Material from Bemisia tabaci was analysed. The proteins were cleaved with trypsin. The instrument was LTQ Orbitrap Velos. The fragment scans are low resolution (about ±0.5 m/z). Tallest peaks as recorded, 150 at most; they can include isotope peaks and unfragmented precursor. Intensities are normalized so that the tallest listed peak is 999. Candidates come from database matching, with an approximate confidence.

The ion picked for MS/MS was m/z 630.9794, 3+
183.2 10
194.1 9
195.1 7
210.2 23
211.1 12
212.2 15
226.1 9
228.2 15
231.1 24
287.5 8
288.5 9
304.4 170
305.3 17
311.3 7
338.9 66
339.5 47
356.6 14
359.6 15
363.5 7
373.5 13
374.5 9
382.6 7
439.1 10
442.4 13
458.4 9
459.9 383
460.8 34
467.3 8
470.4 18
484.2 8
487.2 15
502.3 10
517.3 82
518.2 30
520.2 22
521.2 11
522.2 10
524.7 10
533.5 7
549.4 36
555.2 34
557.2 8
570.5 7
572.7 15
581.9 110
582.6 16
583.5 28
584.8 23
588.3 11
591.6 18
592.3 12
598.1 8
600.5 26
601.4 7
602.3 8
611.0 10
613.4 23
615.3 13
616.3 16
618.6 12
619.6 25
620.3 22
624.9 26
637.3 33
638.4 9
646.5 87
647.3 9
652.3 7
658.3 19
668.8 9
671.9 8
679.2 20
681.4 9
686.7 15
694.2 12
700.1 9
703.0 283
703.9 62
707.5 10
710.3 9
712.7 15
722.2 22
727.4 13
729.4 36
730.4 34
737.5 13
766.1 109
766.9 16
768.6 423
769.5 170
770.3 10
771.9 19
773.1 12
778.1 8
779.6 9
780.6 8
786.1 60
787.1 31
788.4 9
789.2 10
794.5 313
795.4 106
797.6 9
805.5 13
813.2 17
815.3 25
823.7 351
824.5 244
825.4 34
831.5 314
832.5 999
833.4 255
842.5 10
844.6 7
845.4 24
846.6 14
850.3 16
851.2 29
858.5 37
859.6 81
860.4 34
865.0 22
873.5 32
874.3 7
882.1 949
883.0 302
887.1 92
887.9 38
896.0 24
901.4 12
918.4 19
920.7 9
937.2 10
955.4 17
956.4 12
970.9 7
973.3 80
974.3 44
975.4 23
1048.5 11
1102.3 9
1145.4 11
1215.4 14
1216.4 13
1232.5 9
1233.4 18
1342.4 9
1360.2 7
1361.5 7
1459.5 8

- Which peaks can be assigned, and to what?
    210.2 b2-H2O
  304.4 y2
  459.9 y7++
  517.3 y8++
  520.2 y4
  581.9 y9++
  600.5 b5
  601.4 b5 isotope
  637.3 y10-H2O++
  646.5 y10++
  703.0 y11++
  729.4 b6
  768.6 y12++
  794.5 b13++
  832.5 y13++
  858.5 b7
  882.1 y14++
  973.3 b8
  974.3 b8 isotope

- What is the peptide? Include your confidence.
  {"KVQMIEEDLERSEER": 0.99}

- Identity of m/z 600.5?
  m/z 600.5 is due to b5, that is, the first 5 residues (KVQMI), charge 1+.